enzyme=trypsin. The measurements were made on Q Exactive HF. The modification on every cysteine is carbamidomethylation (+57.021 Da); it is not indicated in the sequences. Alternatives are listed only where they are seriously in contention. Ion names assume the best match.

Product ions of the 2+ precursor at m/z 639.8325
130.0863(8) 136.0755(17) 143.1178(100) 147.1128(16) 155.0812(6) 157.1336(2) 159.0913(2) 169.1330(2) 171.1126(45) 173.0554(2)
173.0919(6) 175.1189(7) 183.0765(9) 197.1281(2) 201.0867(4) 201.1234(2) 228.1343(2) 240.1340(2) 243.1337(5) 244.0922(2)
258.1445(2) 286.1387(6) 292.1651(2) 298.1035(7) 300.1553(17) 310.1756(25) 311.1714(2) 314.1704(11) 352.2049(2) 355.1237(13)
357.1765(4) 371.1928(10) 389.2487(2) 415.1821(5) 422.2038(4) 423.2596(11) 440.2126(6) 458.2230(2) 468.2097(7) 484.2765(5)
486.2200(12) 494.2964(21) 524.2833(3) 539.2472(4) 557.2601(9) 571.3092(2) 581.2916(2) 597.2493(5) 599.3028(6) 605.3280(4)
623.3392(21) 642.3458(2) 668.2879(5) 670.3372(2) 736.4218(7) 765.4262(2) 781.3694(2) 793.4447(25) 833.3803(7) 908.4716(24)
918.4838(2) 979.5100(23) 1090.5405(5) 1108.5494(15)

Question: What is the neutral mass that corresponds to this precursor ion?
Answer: The value is 1277.650 Da, the product of (m/z − 1.00728) and 2.

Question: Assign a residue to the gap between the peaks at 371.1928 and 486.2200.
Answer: The spacing of 115.0272 matches aspartate (D), whose residue mass is 115.0269.

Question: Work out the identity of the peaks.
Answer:
m/z 147.1128: y1
m/z 310.1756: y2
m/z 423.2596: y3
m/z 494.2964: y4
m/z 623.3392: y5
m/z 736.4218: y6
m/z 793.4447: y7
m/z 908.4716: y8
m/z 979.5100: y9
m/z 1108.5494: y10
m/z 171.1126: b2
m/z 300.1553: b3
m/z 371.1928: b4
m/z 486.2200: b5
m/z 130.0863: y1-NH3
m/z 292.1651: y2-H2O
m/z 605.3280: y5-H2O
m/z 1090.5405: y10-H2O
m/z 468.2097: b5-H2O
m/z 143.1178: a2
m/z 458.2230: a5
m/z 173.0554: internal DG
m/z 173.0919: internal EA-CO
m/z 183.0765: internal EA-H2O
m/z 201.0867: internal EA
m/z 243.1337: internal LE
m/z 244.0922: internal ADG
m/z 286.1387: internal DGL
m/z 314.1704: internal LEA
m/z 357.1765: internal ADGL
m/z 415.1821: internal DGLE
m/z 136.0755: imm(Y)

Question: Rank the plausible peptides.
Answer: {"GLEADGLEALYK": "secure, 99%"}